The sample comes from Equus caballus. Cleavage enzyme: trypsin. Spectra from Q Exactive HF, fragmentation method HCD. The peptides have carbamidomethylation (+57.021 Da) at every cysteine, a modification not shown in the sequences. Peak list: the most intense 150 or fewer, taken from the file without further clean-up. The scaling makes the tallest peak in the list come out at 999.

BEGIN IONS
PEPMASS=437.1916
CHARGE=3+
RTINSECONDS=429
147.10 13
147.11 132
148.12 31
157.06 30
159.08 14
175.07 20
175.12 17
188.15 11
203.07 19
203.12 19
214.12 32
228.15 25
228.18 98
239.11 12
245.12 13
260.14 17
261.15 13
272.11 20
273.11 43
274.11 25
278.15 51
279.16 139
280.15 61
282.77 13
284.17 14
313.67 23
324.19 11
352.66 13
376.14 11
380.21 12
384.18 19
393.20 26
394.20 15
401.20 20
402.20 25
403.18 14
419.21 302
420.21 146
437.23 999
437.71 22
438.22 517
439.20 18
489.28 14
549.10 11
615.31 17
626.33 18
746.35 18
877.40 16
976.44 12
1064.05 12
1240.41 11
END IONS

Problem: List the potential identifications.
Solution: {"SDMVMMHGHHK": 0.99}

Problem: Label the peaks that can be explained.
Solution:
y1: 147.11
y1 M+1: 148.12
a2: 175.07
b2: 203.07
y2: 284.17
y7^2: 439.20
y5: 615.31
y6: 746.35
y7: 877.40

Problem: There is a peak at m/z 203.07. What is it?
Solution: Ion: b2. m/z: 203.07. Corresponds to the first 2 residues (SD), charge 1+.

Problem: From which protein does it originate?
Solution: Precursor peptide (Q28390), residues 353 to 363; number of other genes with the same peptide: 1.

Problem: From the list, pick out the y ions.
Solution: y1, y2, y5, y6 and y7.